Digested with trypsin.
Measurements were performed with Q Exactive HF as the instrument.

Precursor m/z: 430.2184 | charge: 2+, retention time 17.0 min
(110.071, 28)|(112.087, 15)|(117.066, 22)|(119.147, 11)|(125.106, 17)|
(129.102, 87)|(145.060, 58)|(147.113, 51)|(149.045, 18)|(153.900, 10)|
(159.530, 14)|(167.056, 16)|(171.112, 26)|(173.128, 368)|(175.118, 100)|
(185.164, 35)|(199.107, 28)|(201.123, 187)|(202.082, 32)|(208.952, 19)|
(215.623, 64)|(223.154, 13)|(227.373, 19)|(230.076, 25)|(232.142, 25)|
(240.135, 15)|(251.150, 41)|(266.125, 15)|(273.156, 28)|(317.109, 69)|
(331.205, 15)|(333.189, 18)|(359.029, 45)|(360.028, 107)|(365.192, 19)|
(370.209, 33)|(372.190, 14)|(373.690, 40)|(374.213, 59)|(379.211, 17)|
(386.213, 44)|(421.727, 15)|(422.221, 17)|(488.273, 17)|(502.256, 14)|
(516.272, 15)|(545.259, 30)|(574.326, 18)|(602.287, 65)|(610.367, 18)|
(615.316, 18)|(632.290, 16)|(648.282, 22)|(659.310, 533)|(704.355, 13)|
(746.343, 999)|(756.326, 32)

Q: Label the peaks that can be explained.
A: y1 +R 175.12; y2 +G 232.14; y3 +T 333.19; y4²⁺ +P 215.62; y5 +D 545.26; y6 +G 602.29; y7 +G 659.31; y8 +S 746.34; b2 +IS 201.12; b3-H2O 240.14; a2 173.13; internal SG-CO 117.07; internal SG 145.06; internal PT-CO 171.11; internal PT 199.11; internal SGG 202.08; internal GGD 230.08; internal SGGD 317.11; immonium R-NH3 112.09

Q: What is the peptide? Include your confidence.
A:
1) ISGGDPTGR (confident)

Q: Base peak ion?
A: m/z 746.343 is labelled y8, which refers to the last 8 residues (SGGDPTGR), charge 1+.

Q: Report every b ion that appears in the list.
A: b2.

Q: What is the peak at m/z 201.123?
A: The m/z 201.123 peak is b2, meaning the first 2 residues (IS), charge 1+.

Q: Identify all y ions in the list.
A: y1, y2, y3, y4, y5, y6, y7 and y8.